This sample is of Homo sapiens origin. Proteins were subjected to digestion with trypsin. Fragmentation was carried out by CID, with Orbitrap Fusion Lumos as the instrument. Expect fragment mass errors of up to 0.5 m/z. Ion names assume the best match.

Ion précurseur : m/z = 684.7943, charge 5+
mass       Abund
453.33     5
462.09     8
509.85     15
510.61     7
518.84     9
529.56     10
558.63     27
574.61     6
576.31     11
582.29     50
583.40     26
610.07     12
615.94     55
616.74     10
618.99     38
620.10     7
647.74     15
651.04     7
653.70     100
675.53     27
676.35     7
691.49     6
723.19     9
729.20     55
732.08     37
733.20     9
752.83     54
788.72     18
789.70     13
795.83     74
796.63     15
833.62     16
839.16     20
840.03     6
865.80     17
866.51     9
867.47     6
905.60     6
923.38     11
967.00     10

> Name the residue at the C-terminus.
Lysine, K.

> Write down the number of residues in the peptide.
24 residues in total.

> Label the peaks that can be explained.
615.94: y12³⁺
618.99: b9²⁺
651.04: y7²⁺
653.70: y13³⁺
729.20: y15³⁺ or y8²⁺
732.08: b11²⁺
752.83: y16³⁺
788.72: b12²⁺
795.83: y17³⁺
839.16: b13²⁺
923.38: b6 or y12²⁺

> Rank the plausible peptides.
[+229.1629]-TC[+57.0215]ESDTLEALLLTASERPK[+229.1629]PLLFK[+229.1629]
Match confidence: confident

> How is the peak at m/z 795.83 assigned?
Ion: y17³⁺. m/z: 795.83. Corresponds to the last 17 residues (EALLLTASERPKPLLFK), charge 3+.

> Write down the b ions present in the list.
b9, b11, b12 and b13.

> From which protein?
UDP-glucose:glycoprotein glucosyltransferase 1 (UGGT1, Q9NYU2), residues 158 to 181.

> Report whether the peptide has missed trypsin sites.
No.